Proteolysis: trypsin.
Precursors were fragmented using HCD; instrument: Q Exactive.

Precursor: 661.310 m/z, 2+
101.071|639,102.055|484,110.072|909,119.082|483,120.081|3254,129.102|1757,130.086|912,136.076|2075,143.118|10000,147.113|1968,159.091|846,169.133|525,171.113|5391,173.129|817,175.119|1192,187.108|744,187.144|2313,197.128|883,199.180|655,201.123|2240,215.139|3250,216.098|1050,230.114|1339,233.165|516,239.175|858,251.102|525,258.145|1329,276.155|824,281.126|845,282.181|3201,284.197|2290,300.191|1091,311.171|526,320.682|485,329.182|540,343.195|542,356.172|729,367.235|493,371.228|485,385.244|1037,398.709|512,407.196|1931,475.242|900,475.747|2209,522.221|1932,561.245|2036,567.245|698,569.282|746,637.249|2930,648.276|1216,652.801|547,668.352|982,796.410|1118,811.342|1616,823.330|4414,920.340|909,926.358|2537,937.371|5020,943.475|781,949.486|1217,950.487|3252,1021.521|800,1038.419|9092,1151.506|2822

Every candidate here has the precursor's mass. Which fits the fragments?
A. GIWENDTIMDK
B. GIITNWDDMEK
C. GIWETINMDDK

Result: B, GIITNWDDMEK. Matched b and y ions stand at 3 for A, 12 for B and 3 for C.

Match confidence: 0.99
Explained peaks:
* 102.055 = immonium E
* 129.102 = y1-H2O
* 130.086 = y1-NH3
* 143.118 = a2
* 147.113 = y1
* 159.091 = immonium W
* 171.113 = b2
* 187.144 = int. IT-CO
* 197.128 = int. IT-H2O
* 215.139 = int. IT
* 216.098 = int. TN
* 258.145 = y2-H2O
* 276.155 = y2
* 284.197 = b3
* 311.171 = int. ITN-H2O
* 329.182 = int. ITN
* 367.235 = b4-H2O
* 385.244 = b4
* 407.196 = y3
* 522.221 = y4
* 567.245 = y9-H2O++
* 637.249 = y5
* 652.801 = precursor-NH3++
* 823.330 = y6
* 920.340 = y7-NH3
* 937.371 = y7
* 1038.419 = y8
* 1151.506 = y9